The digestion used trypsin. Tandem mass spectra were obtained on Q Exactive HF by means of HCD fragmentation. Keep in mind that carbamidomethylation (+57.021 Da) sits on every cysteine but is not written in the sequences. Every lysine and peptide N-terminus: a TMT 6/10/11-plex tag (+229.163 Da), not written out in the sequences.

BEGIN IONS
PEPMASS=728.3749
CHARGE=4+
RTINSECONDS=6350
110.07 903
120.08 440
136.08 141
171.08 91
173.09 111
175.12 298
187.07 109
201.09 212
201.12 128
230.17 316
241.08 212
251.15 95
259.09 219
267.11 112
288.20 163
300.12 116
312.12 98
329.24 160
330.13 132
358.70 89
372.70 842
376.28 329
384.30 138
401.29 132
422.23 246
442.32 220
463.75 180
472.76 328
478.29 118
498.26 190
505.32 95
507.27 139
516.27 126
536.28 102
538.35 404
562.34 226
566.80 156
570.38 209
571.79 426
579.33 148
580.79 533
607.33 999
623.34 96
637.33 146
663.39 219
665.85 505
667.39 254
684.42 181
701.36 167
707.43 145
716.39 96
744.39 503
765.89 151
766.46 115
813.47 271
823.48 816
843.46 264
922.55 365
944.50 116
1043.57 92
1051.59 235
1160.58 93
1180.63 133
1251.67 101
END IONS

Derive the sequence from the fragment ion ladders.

For precursor m/z 728.3749 and charge 4+: neutral mass 2909.470 Da.

The y series goes from the C-terminus, and its starting value is water plus a proton (19.018):
y1 175.12: +156.10 = R
y2 288.20: +113.08 = L/I
y3 401.29: +113.09 = L/I
y4 538.35: +137.06 = H
y5 667.39: +129.04 = E
y6 766.46: +99.07 = V
y7 823.48: +57.02 = G
y8 922.55: +99.07 = V
y9 1051.59: +129.04 = E
y10 1180.63: +129.04 = E
y11 1251.67: +71.04 = A
Subtracting the last y ion from MH+: 1658.81 = a gap, left open

b-ion ladder, read starting at the N-terminus, from a single proton (1.007):
b2 478.29: +477.28 = possibly F + T, after taking off the terminal +229.16 (order not shown)
b3 607.33: +129.04 = E
b4 744.39: +137.06 = H
b5 843.46: +99.07 = V
b6 944.50: +101.04 = T
b8 1160.58: +216.08 = possibly D + T, or E + S (order not shown)

From b 1160.58, y 1251.67 and the neutral mass: 499.24 = a gap, left open

Result: [477.28]EHVT[216.08][499.24]AEEVGVEHLLR, incomplete where a mass is shown. Read L as L or I.

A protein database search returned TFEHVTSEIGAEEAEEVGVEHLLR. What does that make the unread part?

The gap of 477.28 is [+229.1629]-TF, calculated 477.279.
The gap of 216.08 is SE, calculated 216.075.
The gap of 499.24 is IGAEE, calculated 499.228.
The whole peptide comes to 2909.461 Da, against 2909.470 measured.

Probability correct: 99%
What each peak is: 110.07 Imm-H; 120.08 Imm-F; 173.09 int AE-CO; 175.12 y1; 201.09 int AE; 201.12 int VT; 230.17 tag ion; 241.08 int EE-H2O; 251.15 int HL; 259.09 int EE; 267.11 int EH; 288.20 y2; 312.12 int AEE-H2O; 330.13 int AEE; 372.70 b4²⁺; 401.29 y3; 422.23 b5²⁺; 463.75 b6-H2O²⁺; 472.76 b6²⁺; 478.29 b2; 507.27 b7-H2O²⁺; 516.27 b7²⁺; 538.35 y4; 571.79 b8-H2O²⁺; 579.33 a3; 580.79 b8²⁺; 607.33 b3; 637.33 b9²⁺; 665.85 b10²⁺; 667.39 y5; 701.36 b11²⁺; 716.39 a4; 744.39 b4; 765.89 b12²⁺; 766.46 y6; 823.48 y7; 843.46 b5; 922.55 y8; 944.50 b6; 1051.59 y9; 1160.58 b8; 1180.63 y10; 1251.67 y11